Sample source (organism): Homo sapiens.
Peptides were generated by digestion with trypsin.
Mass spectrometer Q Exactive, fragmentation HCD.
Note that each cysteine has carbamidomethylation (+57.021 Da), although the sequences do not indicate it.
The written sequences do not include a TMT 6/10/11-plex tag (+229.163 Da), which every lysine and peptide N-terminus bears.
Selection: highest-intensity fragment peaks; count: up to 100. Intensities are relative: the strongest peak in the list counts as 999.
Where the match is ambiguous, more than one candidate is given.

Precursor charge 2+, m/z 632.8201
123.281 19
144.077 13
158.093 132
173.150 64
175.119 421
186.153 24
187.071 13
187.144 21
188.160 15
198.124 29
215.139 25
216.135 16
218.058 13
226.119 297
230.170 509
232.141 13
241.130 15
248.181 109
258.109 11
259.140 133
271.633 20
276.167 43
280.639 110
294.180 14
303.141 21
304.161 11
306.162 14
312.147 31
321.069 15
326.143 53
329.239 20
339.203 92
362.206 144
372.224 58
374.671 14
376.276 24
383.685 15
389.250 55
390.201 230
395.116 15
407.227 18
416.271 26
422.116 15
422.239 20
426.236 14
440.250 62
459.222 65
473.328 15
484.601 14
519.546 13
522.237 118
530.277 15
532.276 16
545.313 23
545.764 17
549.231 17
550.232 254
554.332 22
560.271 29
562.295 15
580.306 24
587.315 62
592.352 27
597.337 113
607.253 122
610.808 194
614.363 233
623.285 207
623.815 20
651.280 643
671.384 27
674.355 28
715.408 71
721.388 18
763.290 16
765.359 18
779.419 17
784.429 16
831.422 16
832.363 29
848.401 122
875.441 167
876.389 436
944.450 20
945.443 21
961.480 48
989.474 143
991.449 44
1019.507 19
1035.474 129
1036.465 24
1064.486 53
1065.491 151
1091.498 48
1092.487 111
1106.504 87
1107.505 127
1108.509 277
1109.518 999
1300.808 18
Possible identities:
* CCTPQLTR, probability 0.99
Precursor error: -0.8 ppm; Cleavages seen: 6 of 7; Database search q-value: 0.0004; Protein match: CCN family member 1 (CCN1, O00622); Position in protein: 322-329; Order not shown by the fragments: P4-Q5
Fragment matches:
- 158.093: y1-NH3
- 175.119: y1
- 187.144: internal LT-CO
- 198.124: internal PQ-CO
- 215.139: internal LT
- 226.119: internal PQ
- 230.170: tag ion
- 259.140: y2-NH3
- 276.167: y2
- 339.203: internal PQL
- 362.206: a1
- 372.224: y3-NH3
- 389.250: y3
- 390.201: b1
- 440.250: internal TPQL
- 522.237: a2
- 550.232: b2
- 597.337: y5-NH3
- 614.363: y5
- 623.285: a3
- 623.815: precursor-H2O 2+
- 651.280: b3
- 715.408: y6
- 848.401: a5
- 875.441: y7
- 876.389: b5
- 961.480: a6
- 989.474: b6